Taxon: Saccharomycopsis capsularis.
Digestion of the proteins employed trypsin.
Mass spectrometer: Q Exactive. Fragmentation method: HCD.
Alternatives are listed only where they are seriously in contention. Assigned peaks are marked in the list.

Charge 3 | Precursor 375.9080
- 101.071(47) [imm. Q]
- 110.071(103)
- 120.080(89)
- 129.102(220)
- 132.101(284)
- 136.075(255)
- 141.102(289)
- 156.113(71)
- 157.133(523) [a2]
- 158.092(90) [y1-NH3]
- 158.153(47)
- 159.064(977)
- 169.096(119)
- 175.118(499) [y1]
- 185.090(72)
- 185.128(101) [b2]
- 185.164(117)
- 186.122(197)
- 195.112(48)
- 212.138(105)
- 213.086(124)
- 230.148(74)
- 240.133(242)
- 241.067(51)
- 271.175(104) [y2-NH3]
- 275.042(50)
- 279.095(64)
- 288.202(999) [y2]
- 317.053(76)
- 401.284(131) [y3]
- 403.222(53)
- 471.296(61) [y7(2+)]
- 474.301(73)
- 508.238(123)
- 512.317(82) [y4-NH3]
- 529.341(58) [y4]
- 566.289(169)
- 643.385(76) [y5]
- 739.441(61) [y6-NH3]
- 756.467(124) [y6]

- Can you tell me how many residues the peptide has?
  Its length is 9 residues.

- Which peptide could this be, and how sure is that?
  LAK[Carbamidomethyl]LNQILR
Conf.: very likely
Runners-up: none found